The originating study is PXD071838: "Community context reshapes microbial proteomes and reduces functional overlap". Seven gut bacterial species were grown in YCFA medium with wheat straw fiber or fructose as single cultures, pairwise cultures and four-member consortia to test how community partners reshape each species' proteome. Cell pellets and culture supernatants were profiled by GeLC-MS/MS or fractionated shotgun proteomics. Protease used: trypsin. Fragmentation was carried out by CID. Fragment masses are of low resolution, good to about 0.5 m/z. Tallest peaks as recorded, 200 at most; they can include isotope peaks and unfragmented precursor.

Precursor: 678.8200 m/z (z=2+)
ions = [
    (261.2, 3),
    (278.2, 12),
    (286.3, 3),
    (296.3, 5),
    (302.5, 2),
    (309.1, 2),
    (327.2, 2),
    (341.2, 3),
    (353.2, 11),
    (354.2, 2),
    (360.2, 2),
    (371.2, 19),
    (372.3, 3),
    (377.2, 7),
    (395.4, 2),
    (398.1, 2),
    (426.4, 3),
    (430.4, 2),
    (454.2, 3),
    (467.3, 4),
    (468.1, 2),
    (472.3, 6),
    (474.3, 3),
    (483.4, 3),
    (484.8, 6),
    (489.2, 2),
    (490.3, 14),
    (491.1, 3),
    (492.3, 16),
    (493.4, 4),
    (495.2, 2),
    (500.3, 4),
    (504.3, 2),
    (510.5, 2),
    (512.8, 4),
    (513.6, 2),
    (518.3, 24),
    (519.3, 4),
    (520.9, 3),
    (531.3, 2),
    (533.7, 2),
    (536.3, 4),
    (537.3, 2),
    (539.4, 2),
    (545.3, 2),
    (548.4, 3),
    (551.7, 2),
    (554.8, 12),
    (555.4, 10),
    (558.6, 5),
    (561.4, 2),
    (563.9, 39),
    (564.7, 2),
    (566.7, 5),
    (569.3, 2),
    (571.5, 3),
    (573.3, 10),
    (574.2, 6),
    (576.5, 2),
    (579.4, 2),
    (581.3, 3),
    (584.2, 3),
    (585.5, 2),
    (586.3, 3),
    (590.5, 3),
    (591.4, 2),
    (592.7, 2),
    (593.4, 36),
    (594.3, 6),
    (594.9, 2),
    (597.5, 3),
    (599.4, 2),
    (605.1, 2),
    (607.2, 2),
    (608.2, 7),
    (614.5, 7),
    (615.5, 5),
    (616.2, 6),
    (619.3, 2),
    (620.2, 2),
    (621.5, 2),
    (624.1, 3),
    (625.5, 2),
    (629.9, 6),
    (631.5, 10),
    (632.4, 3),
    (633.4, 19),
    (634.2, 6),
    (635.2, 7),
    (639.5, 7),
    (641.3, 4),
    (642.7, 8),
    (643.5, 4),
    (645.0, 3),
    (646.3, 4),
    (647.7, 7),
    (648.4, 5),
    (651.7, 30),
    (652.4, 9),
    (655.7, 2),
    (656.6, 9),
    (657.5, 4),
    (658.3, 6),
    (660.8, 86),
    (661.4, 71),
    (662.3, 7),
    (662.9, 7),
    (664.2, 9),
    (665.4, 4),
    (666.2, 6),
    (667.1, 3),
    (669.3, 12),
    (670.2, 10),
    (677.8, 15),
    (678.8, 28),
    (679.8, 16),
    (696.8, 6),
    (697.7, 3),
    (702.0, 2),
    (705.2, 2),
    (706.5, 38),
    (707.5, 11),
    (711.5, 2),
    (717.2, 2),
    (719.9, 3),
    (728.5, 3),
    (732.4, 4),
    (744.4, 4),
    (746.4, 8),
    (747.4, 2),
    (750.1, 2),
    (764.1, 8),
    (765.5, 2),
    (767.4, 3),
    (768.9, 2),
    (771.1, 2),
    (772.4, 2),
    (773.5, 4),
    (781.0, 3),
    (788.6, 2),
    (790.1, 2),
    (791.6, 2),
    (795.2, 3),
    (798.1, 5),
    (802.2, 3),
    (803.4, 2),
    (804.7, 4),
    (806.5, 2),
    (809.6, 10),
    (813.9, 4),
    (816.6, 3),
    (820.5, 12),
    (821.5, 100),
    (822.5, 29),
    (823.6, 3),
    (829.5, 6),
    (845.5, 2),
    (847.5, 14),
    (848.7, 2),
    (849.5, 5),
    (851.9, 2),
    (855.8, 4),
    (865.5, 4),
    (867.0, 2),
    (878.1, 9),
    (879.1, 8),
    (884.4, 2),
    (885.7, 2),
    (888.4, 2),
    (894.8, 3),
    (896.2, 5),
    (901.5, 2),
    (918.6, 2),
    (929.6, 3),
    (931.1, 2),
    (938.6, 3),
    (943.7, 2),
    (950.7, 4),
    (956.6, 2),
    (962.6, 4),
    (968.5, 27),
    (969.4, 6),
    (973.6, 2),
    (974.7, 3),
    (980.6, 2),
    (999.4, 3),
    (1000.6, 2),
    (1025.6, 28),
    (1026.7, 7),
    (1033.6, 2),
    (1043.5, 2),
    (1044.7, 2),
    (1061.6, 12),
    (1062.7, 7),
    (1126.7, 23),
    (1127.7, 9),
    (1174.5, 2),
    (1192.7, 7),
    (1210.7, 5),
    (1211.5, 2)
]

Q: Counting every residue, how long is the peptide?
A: 12 residues in total.

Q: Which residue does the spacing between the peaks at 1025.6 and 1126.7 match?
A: They sit 101.1 apart, and that matches threonine (T) (residue mass 101.0).

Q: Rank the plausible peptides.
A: ETTGFDLTDVMK
How sure: 99%

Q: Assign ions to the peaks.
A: 821.5 (y7) | 563.9 (y10++) | 706.5 (y6) | 593.4 (y5) | 822.5 (y7 isotope) | 1025.6 (y9) | 968.5 (y8) | 518.3 (b5-H2O) | 1126.7 (y10) | 633.4 (b6-H2O) | 371.2 (b4-H2O) | 492.3 (y4) | 847.5 (b8-H2O) | 1061.6 (b10-H2O) | 278.2 (y2) | 707.5 (y6 isotope) | 1127.7 (y10 isotope) | 746.4 (b7-H2O) | 1026.7 (y9 isotope) | 1062.7 (b10-H2O isotope) | 634.2 (b6-H2O isotope) | 594.3 (y5 isotope) | 969.4 (y8 isotope) | 865.5 (b8) | 519.3 (b5-H2O isotope) | 493.4 (y4 isotope) | 536.3 (b5) | 372.3 (b4-H2O isotope) | 747.4 (b7-H2O isotope) | 537.3 (b5 isotope) | 848.7 (b8-H2O isotope)

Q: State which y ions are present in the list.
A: y2, y4, y5, y6, y7, y8, y9 and y10.

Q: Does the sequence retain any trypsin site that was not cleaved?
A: There are none.

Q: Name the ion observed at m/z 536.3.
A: Assignment for m/z 536.3: b5, i.e. the first 5 residues (ETTGF), charge 1+.

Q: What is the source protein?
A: Flotillin (SAMN02745229_00320, A0A1M5QHN4, Butyrivibrio fibrisolvens), residues 461 to 472.